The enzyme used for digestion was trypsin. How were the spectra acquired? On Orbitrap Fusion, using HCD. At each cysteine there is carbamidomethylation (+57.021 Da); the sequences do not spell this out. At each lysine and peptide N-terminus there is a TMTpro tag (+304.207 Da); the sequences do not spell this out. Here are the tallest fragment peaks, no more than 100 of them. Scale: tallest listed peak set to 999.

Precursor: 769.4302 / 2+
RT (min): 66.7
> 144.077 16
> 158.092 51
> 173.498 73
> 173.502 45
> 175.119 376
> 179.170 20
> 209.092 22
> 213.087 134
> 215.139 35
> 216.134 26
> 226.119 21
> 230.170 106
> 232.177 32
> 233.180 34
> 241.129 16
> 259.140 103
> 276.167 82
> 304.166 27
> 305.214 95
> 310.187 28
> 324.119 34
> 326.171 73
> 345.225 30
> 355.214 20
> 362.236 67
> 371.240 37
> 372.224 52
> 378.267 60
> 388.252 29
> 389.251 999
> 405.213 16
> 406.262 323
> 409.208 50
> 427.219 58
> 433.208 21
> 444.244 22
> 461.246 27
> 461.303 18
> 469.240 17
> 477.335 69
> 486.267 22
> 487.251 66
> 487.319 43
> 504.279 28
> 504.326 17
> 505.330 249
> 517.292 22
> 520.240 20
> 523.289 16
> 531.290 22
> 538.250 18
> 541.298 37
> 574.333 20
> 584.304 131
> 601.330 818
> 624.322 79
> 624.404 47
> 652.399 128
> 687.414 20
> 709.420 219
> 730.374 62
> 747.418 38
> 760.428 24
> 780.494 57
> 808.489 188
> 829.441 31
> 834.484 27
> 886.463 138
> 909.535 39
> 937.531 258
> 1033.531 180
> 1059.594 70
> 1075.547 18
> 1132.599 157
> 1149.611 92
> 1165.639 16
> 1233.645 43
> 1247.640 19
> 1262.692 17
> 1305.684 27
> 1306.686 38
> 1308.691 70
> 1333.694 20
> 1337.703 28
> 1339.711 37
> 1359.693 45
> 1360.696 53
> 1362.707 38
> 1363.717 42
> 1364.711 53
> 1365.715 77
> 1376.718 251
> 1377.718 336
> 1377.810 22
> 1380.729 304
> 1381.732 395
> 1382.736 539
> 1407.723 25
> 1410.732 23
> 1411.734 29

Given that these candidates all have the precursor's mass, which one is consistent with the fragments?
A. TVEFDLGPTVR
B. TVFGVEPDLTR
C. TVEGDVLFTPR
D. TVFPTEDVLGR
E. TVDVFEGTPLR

B fits best. Tally of matched b and y ions: 6 for A, 18 for B, 7 for C, 9 for D and 6 for E.

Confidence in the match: near certain, 99%
Ions assigned: 175.119 [y1], 276.167 [y2], 389.251 [y3], 504.279 [y4], 601.330 [y5], 730.374 [y6], 829.441 [y7], 886.463 [y8], 1033.531 [y9], 1132.599 [y10], 406.262 [b1], 505.330 [b2], 652.399 [b3], 709.420 [b4], 808.489 [b5], 937.531 [b6], 1149.611 [b8], 1262.692 [b9], 158.092 [y1-NH3], 259.140 [y2-NH3], 371.240 [y3-H2O], 372.224 [y3-NH3], 486.267 [y4-H2O], 487.251 [y4-NH3], 584.304 [y5-NH3], 487.319 [b2-H2O], 378.267 [a1], 477.335 [a2], 624.404 [a3], 780.494 [a5], 909.535 [a6], 760.428 [prec-H2O^2], 213.087 [int. PD], 215.139 [int. LT], 304.166 [int. VFG], 326.171 [int. VEP], 427.219 [int. PDLT], 433.208 [int. FGVE], 305.214 [intact tag]